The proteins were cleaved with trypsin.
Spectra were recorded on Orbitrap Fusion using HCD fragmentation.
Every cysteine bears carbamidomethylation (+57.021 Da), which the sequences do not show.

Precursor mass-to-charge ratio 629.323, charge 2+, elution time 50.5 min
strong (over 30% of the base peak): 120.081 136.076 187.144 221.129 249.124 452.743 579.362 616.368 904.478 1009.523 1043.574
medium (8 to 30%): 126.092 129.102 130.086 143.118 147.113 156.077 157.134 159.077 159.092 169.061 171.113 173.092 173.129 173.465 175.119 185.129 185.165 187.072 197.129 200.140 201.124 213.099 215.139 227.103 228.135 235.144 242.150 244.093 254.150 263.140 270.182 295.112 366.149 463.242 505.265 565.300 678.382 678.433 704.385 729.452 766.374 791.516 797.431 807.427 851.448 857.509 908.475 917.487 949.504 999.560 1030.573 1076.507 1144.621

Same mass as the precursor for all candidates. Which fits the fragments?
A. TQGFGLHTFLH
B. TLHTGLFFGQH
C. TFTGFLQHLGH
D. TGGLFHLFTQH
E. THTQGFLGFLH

Answer: C
A count of matched b and y ions gives 1 for A, 3 for B, 9 for C, 2 for D and 1 for E.

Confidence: very high, 99%
Fragment assignments:
  120.081 Imm-F
  156.077 y1
  213.099 y2
  221.129 a2
  249.124 b2
  463.242 y4
  505.265 y9^2
  704.385 y6
  851.448 y7
  908.475 y8
  1009.523 y9